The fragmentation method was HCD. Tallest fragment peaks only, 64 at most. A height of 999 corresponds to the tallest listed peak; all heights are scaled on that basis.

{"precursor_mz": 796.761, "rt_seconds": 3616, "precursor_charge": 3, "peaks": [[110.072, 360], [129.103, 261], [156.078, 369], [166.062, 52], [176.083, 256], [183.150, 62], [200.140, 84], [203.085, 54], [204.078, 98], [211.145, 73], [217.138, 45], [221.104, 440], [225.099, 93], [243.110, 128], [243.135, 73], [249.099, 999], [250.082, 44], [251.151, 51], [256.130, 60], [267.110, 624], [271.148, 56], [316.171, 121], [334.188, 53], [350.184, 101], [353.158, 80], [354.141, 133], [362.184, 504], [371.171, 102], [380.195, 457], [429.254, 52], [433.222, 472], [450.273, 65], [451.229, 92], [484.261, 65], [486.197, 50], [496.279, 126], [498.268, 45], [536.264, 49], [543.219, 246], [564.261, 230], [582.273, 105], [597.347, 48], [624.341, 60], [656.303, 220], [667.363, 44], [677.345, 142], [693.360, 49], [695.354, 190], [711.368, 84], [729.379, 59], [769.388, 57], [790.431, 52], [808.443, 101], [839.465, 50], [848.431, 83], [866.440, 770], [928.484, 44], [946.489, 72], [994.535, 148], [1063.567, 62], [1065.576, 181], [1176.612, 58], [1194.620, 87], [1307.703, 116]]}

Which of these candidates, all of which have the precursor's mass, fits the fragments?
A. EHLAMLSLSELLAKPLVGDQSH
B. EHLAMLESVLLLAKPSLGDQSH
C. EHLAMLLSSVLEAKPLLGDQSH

C, namely EHLAMLLSSVLEAKPLLGDQSH. Counting the matched b and y ions gives 10 for A, 11 for B and 18 for C.

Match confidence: confident, 99%
Peaks accounted for: imm. H 110.072, y1 156.078, int. PL-CO 183.150, int. AK 200.140, int. AM 203.085, int. PL 211.145, y2-H2O 225.099, y2 243.110, int. LE 243.135, b2-H2O 249.099, int. HL 251.151, b2 267.110, int. LAM 316.171, y3-H2O 353.158, y3-NH3 354.141, b3-H2O 362.184, y3 371.171, b3 380.195, int. LAML 429.254, b4-H2O 433.222, b4 451.229, y4 486.197, int. PLLGD 496.279, y5 543.219, b5-H2O 564.261, b5 582.273, int. PLLGDQ 624.341, y6 656.303, a6 667.363, b6-H2O 677.345, b6 695.354, y7 769.388, b7-H2O 790.431, b7 808.443, y8-H2O 848.431, y8 866.440, y9 994.535, b10-H2O 1063.567, y10 1065.576, y11-H2O 1176.612, y11 1194.620, y12 1307.703